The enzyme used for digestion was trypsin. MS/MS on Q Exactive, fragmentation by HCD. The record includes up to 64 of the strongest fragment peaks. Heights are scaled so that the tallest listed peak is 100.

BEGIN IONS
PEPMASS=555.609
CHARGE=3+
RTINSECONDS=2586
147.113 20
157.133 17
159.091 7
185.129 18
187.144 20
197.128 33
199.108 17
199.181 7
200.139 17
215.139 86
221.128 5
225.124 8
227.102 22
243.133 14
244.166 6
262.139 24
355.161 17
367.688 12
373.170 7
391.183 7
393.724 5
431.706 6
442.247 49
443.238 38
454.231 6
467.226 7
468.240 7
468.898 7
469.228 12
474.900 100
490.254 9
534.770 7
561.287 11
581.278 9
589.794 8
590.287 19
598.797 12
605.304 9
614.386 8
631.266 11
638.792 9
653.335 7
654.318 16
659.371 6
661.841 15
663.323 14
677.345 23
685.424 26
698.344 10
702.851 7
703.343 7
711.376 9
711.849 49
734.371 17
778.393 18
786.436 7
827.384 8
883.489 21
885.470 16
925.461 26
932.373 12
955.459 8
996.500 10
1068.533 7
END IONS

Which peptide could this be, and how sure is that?
ELPEQLQEHAVEDK, probability 99%

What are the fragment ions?
147.113 -> y1; 215.139 -> a2; 225.124 -> b2-18; 243.133 -> b2; 262.139 -> y2; 355.161 -> int PEQ; 373.170 -> y3-18; 391.183 -> y3; 469.228 -> b4; 474.900 -> y12^3+; 490.254 -> y4; 534.770 -> y9^2+; 561.287 -> y5; 589.794 -> y10-18^2+; 590.287 -> y10-17^2+; 598.797 -> y10^2+; 654.318 -> y11-18^2+; 663.323 -> y11^2+; 698.344 -> y6; 702.851 -> y12-18^2+; 703.343 -> y12-17^2+; 711.849 -> y12^2+; 827.384 -> y7; 955.459 -> y8; 1068.533 -> y9